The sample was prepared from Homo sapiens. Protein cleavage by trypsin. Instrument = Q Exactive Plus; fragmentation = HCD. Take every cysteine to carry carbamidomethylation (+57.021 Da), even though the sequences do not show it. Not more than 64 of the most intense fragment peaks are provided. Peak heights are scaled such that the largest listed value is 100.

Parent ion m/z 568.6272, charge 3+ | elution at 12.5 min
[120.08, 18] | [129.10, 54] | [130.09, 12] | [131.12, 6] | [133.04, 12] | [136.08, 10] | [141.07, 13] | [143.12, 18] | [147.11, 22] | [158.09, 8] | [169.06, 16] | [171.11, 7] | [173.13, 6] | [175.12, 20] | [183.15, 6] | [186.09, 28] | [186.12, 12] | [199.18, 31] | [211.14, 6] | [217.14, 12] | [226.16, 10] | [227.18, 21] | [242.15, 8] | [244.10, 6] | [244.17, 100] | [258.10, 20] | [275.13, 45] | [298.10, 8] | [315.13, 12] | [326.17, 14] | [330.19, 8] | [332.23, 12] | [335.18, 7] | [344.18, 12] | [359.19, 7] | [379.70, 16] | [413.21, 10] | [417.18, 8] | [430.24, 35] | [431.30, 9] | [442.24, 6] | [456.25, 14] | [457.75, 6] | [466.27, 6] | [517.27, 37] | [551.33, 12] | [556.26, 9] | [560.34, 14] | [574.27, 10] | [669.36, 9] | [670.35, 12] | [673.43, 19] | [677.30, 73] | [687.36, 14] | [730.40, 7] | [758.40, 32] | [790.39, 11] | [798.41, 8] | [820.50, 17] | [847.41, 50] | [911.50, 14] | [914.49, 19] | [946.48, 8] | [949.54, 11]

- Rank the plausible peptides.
  1) HHPTTLAVGICSPASR (firm)

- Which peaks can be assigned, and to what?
  133.04 Imm-C(cam)
158.09 y1-NH3+
175.12 y1+
275.13 b2+
335.18 b6-H2O++
344.18 b6++
379.70 b7++
413.21 y4-NH3+
430.24 y4+
457.75 b9++
517.27 y5+
556.26 b5-H2O+
574.27 b5+
677.30 y6+
687.36 b6+
730.40 a7+
758.40 b7+
790.39 y7+
847.41 y8+
914.49 b9+
946.48 y9+

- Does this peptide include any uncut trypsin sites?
  Zero.

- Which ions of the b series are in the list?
  b2, b5, b6, b7 and b9.

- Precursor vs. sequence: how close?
  The error is +1.4 ppm relative to the theoretical m/z of 568.6264.

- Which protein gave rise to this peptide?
  CD70 antigen (CD70, P32970), residues 123 to 138.